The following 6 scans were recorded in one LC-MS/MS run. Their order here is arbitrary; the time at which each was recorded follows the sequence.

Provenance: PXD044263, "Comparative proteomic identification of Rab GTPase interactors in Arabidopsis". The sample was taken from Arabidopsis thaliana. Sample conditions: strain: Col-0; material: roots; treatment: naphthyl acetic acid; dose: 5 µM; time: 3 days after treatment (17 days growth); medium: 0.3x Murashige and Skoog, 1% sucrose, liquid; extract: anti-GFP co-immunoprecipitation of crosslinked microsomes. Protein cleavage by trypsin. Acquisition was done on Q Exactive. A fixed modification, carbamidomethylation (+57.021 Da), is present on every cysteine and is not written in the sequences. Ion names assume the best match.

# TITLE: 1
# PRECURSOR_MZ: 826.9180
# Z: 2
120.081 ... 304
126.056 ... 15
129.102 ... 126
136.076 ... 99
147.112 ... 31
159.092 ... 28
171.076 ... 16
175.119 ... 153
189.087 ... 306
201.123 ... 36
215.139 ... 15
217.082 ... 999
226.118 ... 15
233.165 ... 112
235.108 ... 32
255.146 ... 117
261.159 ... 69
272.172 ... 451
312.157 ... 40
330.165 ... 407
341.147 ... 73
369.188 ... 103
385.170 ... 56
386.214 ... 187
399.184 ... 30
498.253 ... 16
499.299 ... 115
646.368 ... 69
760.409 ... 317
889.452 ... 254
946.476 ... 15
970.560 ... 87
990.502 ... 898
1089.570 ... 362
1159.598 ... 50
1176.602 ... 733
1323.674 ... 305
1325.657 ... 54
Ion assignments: {"y1 +R": 175.12, "y2 +P": 272.17, "y3 +N": 386.21, "y4 +L": 499.30, "y5 +F": 646.37, "y6 +N": 760.41, "y7 +E": 889.45, "y8 +T": 990.50, "y9 +V": 1089.57, "y10 +S": 1176.60, "y11 +F": 1323.67, "b2 +SE": 217.08, "b3 +L": 330.17, "y2-NH3": 255.15, "y3-NH3": 369.19, "b3-H2O": 312.16, "a2": 189.09, "VT internal": 201.12, "LF-CO internal": 233.17, "FS internal": 235.11, "LF internal": 261.16, "immonium F": 120.08}
Possible identities:
1. SELFSVTENFLNPR - 99%
RT: 79.9 min

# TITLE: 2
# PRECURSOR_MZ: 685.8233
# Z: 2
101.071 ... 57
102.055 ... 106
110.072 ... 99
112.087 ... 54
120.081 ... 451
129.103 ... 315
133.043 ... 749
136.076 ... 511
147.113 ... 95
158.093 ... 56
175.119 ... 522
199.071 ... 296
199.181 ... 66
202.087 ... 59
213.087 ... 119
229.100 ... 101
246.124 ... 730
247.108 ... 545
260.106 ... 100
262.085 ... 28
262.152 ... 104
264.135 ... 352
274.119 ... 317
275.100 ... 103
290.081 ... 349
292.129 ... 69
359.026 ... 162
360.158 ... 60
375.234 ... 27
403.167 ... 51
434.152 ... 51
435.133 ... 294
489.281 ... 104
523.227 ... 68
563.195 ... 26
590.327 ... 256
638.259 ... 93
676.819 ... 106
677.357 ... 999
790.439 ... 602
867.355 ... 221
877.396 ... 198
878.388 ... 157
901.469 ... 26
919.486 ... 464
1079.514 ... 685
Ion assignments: {"y1 +R": 175.12, "y2 +S": 262.15, "y3 +L": 375.23, "y4 +N": 489.28, "y5 +T": 590.33, "y6 +S": 677.36, "y7 +L": 790.44, "y8 +E": 919.49, "y9 +C": 1079.51, "b2 +QY": 292.13, "y1-NH3": 158.09, "y8-H2O": 901.47, "b2-H2O": 274.12, "b2-NH3": 275.10, "b3-H2O": 434.15, "b3-NH3": 435.13, "b4-H2O": 563.20, "a1": 101.07, "a2": 264.14, "parent-H2O(2+)": 676.82, "CE-CO internal": 262.09, "CE internal": 290.08, "CEL internal": 403.17, "immonium E": 102.06, "immonium R-NH3": 112.09, "immonium C(cam)": 133.04, "immonium Y": 136.08}
Possible identities:
1. QYCELSTNLSR - 99%
RT: 43.1 min

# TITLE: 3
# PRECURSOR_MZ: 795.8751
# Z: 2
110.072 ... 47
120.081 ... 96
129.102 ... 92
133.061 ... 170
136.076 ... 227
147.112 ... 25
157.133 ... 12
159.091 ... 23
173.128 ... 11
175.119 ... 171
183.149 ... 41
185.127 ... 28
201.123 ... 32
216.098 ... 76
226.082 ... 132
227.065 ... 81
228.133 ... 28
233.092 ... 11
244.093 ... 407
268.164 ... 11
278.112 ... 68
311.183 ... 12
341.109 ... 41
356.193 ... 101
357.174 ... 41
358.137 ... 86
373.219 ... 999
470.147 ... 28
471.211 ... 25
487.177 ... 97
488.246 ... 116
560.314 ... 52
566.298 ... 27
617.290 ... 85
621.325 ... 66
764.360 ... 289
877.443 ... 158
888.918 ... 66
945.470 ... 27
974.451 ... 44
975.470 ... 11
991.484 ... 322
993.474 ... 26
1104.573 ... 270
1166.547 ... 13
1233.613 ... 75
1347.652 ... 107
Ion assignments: {"y1 +R": 175.12, "y3 +PT": 373.22, "y4 +D": 488.25, "y5 +E": 617.29, "y6 +F": 764.36, "y7 +L": 877.44, "y8 +N": 991.48, "y9 +L": 1104.57, "y10 +E": 1233.61, "y11 +N": 1347.65, "b2 +DQ": 244.09, "b3 +N": 358.14, "b4 +E": 487.18, "b8": 974.45, "y3-NH3": 356.19, "b2-H2O": 226.08, "b2-NH3": 227.07, "b3-NH3": 341.11, "b4-NH3": 470.15, "a2": 216.10, "LN internal": 228.13, "NEL internal": 357.17, "immonium F": 120.08}
Possible identities:
1. DQNELNLFEDPTR - 99%
RT: 65.4 min

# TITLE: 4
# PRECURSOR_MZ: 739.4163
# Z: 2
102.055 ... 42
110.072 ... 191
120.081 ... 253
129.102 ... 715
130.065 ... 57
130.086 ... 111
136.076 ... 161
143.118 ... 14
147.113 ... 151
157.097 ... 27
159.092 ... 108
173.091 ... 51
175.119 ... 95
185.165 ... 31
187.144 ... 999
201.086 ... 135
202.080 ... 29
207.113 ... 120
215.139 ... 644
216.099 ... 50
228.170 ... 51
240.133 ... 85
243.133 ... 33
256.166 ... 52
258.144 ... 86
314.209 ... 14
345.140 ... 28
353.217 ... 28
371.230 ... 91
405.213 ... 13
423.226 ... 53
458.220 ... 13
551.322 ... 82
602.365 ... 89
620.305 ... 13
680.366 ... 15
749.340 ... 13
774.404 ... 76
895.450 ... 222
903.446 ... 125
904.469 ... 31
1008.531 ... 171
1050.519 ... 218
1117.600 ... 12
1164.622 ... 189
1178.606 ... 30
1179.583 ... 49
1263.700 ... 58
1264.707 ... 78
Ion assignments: {"y1 +K": 147.11, "y3 +FE": 423.23, "y4 +K": 551.32, "y5 +E": 680.37, "y7 +SQ": 895.45, "y8 +I": 1008.53, "y10 +GV": 1164.62, "y11 +V": 1263.70, "b2 +TL": 215.14, "b3 +V": 314.21, "b4 +G": 371.23, "y1-H2O": 129.10, "y1-NH3": 130.09, "y2-H2O": 258.14, "y3-H2O": 405.21, "b4-H2O": 353.22, "a2": 187.14, "VG internal": 157.10, "SQ internal": 216.10, "VGV internal": 256.17, "SQE internal": 345.14, "immonium E": 102.06, "immonium F": 120.08, "y11 M+1": 1264.71}
Possible identities:
1. TLVGVISQEKFEK - 99%
RT: 53.1 min

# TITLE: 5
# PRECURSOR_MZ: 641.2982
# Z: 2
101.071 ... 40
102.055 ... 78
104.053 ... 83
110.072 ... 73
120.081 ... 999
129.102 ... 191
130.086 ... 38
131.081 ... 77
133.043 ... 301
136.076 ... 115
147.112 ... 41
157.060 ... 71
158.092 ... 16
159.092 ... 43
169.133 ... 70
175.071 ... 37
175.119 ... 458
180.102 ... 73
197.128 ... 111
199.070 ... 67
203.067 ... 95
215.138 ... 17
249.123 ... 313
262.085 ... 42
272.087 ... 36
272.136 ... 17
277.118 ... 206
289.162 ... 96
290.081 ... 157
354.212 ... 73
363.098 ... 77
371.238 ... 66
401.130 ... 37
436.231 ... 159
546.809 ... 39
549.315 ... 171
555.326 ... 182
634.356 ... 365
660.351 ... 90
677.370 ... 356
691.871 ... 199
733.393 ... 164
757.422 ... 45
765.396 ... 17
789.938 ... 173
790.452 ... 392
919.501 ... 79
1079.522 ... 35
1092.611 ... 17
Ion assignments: {"y1 +R": 175.12, "y2 +N": 289.16, "y3 +F": 436.23, "y4 +L": 549.32, "y5 +Q": 677.37, "y6 +I": 790.45, "y7 +E": 919.50, "y8 +C": 1079.52, "b2 +SD": 203.07, "b3 +C": 363.10, "y1-NH3": 158.09, "y2-NH3": 272.14, "y5-NH3": 660.35, "a2": 175.07, "CE-CO internal": 262.09, "CE internal": 290.08, "immonium Q": 101.07, "immonium E": 102.06, "immonium F": 120.08, "immonium C(cam)": 133.04}
Possible identities:
1. SDCEIQLFNR - 99%
RT: 54.8 min

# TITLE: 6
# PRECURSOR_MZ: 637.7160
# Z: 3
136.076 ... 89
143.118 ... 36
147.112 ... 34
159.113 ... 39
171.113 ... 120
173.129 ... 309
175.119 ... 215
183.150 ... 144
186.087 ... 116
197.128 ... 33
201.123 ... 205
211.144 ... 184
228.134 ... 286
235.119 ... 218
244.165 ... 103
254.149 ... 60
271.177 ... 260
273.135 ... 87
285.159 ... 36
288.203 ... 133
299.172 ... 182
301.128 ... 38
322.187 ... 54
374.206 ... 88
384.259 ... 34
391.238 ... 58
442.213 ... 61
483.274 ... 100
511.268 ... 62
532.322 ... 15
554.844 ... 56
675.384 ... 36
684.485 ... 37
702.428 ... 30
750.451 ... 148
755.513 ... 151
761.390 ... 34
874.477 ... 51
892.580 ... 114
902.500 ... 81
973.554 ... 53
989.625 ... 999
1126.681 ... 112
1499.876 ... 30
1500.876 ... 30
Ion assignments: {"y1 +R": 175.12, "y2 +I": 288.20, "y6": 684.49, "y7 +A": 755.51, "y8 +H": 892.58, "y9 +P": 989.63, "y10 +H": 1126.68, "y13 +PLY": 1499.88, "y13(2+)": 750.45, "b2 +LG": 171.11, "b3 +G": 228.13, "b4 +A": 299.17, "y2-NH3": 271.18, "a2": 143.12, "LP-CO internal": 183.15, "GGA internal": 186.09, "LP internal": 211.14, "HP internal": 235.12, "YH-CO internal": 273.14, "YH internal": 301.13, "HAL internal": 322.19, "PLY internal": 374.21, "PLYH internal": 511.27, "PHALL internal": 532.32, "immonium Y": 136.08, "y13 M+1": 1500.88}
Possible identities:
1. LGGALPLYHPHALLVAIR - 99%
RT: 67.5 min